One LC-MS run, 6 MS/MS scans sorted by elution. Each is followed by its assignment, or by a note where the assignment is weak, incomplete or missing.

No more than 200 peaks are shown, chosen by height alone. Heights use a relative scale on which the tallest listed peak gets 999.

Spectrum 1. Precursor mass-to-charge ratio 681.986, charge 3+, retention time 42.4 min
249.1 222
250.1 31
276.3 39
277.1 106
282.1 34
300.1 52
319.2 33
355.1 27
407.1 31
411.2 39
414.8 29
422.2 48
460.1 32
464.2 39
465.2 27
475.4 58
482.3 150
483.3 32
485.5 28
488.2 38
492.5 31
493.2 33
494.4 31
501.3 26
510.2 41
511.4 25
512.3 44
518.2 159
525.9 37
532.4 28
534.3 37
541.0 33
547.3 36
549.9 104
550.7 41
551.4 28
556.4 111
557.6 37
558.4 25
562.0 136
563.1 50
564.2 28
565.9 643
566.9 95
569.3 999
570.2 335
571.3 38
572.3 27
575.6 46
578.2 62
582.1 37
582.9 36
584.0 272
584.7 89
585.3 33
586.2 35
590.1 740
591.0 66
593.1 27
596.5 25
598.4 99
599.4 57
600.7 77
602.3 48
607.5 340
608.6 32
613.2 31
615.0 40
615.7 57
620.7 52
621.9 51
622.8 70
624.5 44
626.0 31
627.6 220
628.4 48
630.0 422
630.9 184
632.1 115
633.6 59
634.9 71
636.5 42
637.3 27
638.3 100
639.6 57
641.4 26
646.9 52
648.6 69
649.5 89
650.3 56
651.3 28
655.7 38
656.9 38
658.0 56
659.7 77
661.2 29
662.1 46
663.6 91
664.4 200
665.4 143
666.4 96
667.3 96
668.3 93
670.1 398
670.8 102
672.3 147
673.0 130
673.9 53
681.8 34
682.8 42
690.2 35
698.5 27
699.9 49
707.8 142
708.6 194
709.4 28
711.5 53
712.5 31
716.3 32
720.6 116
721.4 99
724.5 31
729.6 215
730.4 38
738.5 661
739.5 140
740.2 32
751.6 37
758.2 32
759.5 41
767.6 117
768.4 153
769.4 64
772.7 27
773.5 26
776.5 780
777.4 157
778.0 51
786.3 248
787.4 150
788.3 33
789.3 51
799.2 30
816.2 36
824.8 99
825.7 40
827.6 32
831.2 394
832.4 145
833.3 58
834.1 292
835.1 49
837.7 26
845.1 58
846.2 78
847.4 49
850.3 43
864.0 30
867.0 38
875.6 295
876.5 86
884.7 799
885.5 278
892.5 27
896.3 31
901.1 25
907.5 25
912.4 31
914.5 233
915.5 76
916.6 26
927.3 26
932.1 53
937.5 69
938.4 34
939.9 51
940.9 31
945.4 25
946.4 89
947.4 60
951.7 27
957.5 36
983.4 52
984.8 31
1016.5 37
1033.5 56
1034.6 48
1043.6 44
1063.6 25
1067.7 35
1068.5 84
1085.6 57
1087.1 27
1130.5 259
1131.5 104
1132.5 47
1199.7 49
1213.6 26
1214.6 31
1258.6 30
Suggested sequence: YLTDHGVKPSDFN(+0.98)SYGSR, probability 98%
Molecular formula: C90H130N24O31
Marked peaks: 319.2 = y3, 482.3 = y4, 569.3 = y5, 831.2 = y7, 946.4 = y8, 1033.5 = y9, 1130.5 = y10, 565.9 = y10++, 1258.6 = y11, 630.0 = y11++, 707.8 = y13++, 776.5 = y14++, 834.1 = y15++, 884.7 = y16++, 590.1 = y16+++, 277.1 = b2, 493.2 = b4, 786.3 = b7, 914.5 = b8, 549.9 = b10++, 1213.6 = b11, 607.5 = b11++, 738.5 = b13++, 875.6 = y16-H2O++, 598.4 = b11-H2O++, 249.1 = a2, 483.3 = y4 iso1, 570.2 = y5 iso1, 787.4 = b7 iso1, 915.5 = b8 iso1, 947.4 = y8 iso1, 1131.5 = y10 iso1

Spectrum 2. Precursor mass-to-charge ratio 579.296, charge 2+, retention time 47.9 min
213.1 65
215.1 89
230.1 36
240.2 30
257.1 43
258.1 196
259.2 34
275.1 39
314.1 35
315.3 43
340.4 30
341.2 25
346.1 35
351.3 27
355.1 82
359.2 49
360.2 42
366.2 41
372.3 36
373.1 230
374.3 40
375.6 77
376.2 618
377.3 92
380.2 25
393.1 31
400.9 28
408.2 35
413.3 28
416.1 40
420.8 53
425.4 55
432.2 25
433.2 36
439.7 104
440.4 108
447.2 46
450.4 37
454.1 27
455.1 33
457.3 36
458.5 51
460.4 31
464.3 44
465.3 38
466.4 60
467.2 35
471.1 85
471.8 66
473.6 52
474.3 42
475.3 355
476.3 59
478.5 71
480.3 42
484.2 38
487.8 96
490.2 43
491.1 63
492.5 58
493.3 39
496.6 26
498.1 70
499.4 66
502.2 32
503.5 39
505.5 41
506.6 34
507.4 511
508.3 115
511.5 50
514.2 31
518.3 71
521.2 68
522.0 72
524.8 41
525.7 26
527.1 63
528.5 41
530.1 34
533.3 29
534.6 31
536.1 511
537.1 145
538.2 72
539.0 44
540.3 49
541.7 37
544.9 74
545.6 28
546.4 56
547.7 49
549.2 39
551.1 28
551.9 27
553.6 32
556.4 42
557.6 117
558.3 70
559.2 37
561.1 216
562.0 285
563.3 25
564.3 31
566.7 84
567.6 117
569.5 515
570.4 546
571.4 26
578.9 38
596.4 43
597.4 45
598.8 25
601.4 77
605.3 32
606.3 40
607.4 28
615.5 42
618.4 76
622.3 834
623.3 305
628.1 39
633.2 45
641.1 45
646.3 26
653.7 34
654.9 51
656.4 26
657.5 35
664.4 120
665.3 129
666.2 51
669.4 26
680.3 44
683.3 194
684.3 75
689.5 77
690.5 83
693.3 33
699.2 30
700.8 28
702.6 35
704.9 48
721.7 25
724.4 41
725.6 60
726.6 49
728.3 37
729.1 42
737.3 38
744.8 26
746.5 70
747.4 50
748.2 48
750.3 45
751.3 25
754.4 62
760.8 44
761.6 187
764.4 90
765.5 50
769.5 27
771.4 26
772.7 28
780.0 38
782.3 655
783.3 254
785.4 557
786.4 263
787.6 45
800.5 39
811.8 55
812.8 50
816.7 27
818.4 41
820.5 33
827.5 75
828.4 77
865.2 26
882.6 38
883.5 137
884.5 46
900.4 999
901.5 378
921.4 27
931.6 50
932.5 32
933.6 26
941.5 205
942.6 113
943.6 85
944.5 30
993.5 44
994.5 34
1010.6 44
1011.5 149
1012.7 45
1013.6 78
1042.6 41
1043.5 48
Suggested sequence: no peptide assigned

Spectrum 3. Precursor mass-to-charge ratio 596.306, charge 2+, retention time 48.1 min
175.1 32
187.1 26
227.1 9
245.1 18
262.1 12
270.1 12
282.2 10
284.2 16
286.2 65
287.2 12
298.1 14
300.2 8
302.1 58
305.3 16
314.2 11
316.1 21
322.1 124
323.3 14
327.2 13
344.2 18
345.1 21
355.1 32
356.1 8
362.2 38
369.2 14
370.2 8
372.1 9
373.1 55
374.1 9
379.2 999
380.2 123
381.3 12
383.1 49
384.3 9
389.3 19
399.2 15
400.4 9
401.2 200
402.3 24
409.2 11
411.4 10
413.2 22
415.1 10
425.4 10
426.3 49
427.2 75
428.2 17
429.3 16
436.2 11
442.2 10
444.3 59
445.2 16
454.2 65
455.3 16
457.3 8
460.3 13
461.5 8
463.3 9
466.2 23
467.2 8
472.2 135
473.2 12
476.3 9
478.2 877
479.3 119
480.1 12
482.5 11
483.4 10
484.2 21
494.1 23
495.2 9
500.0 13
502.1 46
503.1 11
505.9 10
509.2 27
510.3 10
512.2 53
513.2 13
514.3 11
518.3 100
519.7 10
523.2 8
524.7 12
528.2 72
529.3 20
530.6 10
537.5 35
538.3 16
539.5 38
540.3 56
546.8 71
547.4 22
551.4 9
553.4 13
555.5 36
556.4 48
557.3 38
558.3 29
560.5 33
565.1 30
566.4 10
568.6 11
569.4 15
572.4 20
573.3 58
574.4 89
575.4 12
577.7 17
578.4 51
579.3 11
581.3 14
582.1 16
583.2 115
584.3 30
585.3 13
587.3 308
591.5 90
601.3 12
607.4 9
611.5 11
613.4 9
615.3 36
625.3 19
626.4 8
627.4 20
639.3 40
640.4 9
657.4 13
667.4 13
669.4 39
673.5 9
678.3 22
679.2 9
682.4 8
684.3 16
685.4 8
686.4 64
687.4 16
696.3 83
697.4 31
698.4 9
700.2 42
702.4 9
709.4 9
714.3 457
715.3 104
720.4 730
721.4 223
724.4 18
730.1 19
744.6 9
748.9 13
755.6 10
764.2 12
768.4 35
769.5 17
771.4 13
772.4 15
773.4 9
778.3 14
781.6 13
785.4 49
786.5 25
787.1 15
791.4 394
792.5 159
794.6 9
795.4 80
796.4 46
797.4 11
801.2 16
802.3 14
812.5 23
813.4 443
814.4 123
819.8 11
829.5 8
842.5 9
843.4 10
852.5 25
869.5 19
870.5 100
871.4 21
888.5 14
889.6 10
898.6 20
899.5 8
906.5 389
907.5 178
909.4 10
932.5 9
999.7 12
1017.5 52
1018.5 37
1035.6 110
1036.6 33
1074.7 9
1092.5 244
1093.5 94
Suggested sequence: VASE(+14.02)AVEIGM(+15.99)R, probability 65% or VASE(+14.02)AEVIGM(+15.99)R, probability 25%
The order of two neighbouring residues is in doubt.
Marked peaks (top candidate): 175.1 = y1, 322.1 = y2, 379.2 = y3, 720.4 = y6, 791.4 = y7, 1092.5 = y10, 546.8 = y10++, 401.2 = b4, 472.2 = b5, 813.4 = b8, 870.5 = b9, 1017.5 = b10, 362.2 = y3-NH3, 383.1 = b4-H2O, 454.2 = b5-H2O, 795.4 = b8-H2O, 852.5 = b9-H2O, 373.1 = a4, 785.4 = a8, 587.3 = p-H2O++, 380.2 = y3 iso1, 384.3 = b4-H2O iso1, 402.3 = b4 iso1, 455.3 = b5-H2O iso1, 473.2 = b5 iso1, 721.4 = y6 iso1, 792.5 = y7 iso1, 796.4 = b8-H2O iso1, 814.4 = b8 iso1, 871.4 = b9 iso1, 1018.5 = b10 iso1, 1093.5 = y10 iso1

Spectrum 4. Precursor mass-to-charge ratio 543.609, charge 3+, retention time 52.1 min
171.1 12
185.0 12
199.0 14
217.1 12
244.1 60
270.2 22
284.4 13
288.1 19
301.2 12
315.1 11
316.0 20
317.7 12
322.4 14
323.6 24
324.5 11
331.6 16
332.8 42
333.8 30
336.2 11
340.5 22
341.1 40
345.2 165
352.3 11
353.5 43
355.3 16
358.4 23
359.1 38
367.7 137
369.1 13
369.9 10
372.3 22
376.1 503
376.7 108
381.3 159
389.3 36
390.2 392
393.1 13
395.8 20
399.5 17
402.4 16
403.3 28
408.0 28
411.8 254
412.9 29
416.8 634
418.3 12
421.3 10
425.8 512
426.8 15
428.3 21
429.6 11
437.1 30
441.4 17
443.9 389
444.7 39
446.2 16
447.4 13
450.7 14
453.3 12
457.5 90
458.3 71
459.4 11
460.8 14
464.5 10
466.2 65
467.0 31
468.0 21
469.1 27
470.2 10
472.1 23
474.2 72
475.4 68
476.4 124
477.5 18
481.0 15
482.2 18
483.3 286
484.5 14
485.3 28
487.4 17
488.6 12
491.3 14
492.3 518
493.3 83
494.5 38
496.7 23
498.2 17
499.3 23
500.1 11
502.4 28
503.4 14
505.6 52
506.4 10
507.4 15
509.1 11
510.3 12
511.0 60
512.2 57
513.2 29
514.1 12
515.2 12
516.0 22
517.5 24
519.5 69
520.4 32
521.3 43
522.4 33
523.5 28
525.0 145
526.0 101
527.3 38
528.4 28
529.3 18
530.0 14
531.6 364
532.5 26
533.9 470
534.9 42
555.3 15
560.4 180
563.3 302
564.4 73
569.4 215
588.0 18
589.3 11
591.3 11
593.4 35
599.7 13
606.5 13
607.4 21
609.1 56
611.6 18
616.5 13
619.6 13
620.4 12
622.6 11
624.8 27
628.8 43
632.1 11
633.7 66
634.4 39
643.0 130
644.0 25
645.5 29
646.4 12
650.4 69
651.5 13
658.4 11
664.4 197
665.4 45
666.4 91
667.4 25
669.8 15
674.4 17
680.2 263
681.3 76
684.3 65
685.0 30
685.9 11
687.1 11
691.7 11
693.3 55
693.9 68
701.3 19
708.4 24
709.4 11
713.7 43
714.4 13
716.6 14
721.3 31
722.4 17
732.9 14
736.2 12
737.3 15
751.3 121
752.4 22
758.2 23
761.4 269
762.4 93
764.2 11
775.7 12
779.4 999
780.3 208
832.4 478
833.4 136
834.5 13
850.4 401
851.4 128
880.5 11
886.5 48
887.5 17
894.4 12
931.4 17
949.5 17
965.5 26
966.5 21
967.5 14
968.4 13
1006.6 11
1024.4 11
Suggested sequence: ALHDGWVQ(+0.98)GTAFTPK, probability 98%
Molecular formula: C75H109N19O22
Marked peaks: 244.1 = y2, 345.2 = y3, 492.3 = y4, 563.3 = y5, 664.4 = y6, 721.3 = y7, 850.4 = y8, 425.8 = y8++, 680.2 = b6, 390.2 = b7++, 965.5 = b9, 483.3 = b9++, 533.9 = b10++, 569.4 = b11++, 643.0 = b12++, 761.4 = b7-H2O, 381.3 = b7-H2O++, 525.0 = b10-H2O++, 560.4 = b11-H2O++, 779.4 = b7 or y14++, 493.3 = y4 iso1, 564.4 = y5 iso1, 665.4 = y6 iso1, 681.3 = b6 iso1, 722.4 = y7 iso1, 762.4 = b7-H2O iso1, 851.4 = y8 iso1

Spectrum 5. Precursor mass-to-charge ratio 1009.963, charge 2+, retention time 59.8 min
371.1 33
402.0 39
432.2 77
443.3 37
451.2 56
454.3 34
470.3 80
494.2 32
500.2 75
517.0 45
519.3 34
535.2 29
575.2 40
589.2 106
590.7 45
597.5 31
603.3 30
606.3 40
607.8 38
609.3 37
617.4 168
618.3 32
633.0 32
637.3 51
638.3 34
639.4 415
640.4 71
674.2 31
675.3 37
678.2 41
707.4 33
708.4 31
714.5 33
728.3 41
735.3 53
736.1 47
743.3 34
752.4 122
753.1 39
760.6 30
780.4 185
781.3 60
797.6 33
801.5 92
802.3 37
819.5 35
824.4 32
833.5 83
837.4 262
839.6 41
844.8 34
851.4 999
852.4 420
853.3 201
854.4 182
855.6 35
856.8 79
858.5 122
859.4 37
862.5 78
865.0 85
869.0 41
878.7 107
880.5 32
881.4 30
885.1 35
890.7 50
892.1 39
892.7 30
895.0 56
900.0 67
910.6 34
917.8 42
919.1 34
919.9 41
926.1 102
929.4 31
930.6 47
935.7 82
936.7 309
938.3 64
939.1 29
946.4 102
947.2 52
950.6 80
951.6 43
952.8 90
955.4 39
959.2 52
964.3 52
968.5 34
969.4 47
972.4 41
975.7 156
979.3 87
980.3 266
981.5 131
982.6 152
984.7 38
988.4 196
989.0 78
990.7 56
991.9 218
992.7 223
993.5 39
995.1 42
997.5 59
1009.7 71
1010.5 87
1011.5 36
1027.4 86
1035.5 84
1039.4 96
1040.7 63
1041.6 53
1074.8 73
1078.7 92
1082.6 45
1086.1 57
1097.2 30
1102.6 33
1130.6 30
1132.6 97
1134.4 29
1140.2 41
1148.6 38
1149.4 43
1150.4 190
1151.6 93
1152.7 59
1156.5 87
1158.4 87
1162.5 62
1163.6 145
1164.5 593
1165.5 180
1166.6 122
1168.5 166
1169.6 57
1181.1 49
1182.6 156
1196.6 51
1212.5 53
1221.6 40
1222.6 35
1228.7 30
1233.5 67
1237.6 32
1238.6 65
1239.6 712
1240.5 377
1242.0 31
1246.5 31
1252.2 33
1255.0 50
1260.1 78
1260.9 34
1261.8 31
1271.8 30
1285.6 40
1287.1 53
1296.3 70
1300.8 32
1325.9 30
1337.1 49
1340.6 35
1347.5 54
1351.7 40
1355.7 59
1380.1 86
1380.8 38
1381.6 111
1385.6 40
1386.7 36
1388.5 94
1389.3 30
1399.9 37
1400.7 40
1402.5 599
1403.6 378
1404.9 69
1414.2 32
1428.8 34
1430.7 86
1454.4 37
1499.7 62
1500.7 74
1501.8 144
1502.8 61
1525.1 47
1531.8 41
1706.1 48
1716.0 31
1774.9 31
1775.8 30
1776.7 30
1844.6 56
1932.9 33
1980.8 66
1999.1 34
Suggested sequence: unassigned

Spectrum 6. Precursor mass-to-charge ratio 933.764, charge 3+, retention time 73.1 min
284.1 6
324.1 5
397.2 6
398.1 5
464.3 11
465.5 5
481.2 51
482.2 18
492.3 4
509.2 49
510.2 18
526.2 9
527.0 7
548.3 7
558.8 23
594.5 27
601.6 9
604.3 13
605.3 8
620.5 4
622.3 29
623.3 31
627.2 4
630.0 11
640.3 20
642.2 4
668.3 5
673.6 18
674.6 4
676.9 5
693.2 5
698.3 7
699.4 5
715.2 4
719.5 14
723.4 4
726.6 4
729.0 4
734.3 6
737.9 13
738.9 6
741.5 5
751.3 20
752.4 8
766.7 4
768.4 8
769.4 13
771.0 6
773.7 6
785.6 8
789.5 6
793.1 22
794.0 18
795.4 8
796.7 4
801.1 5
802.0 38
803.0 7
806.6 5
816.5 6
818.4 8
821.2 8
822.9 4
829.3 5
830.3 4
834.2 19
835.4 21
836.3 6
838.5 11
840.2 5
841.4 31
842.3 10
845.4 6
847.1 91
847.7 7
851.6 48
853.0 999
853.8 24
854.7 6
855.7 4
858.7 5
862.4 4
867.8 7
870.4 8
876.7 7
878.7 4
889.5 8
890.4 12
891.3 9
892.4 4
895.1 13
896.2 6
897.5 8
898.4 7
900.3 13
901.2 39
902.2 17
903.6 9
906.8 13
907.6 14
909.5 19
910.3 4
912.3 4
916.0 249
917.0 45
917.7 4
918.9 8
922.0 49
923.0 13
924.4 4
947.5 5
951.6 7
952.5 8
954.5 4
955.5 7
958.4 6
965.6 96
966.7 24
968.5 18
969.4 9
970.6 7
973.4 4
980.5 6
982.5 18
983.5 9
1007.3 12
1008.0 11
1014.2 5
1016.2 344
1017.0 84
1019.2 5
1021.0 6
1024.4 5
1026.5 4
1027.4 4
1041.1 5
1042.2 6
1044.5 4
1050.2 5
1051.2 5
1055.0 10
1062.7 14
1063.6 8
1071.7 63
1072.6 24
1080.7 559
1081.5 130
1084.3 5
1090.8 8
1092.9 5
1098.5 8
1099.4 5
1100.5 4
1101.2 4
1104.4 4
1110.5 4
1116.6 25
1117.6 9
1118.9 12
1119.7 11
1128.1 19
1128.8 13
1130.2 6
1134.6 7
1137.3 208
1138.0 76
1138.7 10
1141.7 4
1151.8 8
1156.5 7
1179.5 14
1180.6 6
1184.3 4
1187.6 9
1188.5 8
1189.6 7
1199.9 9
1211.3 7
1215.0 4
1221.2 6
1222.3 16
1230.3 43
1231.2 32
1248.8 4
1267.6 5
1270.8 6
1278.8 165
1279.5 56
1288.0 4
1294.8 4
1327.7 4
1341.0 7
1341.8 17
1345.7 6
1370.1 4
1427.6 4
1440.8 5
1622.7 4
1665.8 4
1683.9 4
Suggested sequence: no reliable match

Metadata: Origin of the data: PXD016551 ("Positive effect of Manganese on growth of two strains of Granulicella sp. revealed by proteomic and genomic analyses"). The sample is from Granulicella sp. Cells bead-beaten in TE buffer, cytosolic proteins separated by SDS-PAGE, lanes cut into 10 slices, in-gel trypsin digestion; EASY-nLC II 76 min gradient, LTQ Orbitrap Velos, data-dependent top-20 CID, positive mode. Experimental condition: strain: 5B5; genome: CP046444; material: cells (cytosolic protein extract); time: day 4 of growth; medium: PSYL5 medium. Proteins were subjected to digestion with trypsin. Fragmentation by CID; spectra measured on LTQ Orbitrap Velos. Fragment tolerance: 0.5 m/z.